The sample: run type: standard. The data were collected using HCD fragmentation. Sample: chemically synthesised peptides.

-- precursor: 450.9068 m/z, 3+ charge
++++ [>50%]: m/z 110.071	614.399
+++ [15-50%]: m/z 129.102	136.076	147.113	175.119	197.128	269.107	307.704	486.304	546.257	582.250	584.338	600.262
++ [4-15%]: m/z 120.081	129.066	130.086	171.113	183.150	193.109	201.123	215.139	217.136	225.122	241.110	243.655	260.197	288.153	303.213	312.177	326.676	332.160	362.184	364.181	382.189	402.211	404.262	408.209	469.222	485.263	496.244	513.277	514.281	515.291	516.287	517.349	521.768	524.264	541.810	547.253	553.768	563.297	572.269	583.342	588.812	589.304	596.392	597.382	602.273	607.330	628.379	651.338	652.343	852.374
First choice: HMISMHPITRK
Est. probability: 99%
Modifications: none; Chemical formula: C58H99N19O14S2; Monoisotopic mass: 1349.7060 Da; Explained intensity: 56%; Backbone bonds with an ion: 10 of 10; Neutral mass: 1349.699 Da; Residues whose order the peaks leave open: none
Peak identities: 147.113 y1 | 303.213 y2 | 404.262 y3 | 517.349 y4 | 614.399 y5 | 307.704 y5^2 | 485.263 y8^2 | 541.810 y9^2 | 607.330 y10^2 | 269.107 b2 | 382.189 b3 | 469.222 b4 | 600.262 b5 | 129.102 y1-H2O | 130.086 y1-NH3 | 596.392 y5-H2O | 364.181 b3-H2O | 582.250 b5-H2O | 241.110 a2 | 572.269 a5 | 197.128 int(IT-H2O) | 201.123 int(IS) | 215.139 int(IT) | 110.071 imm H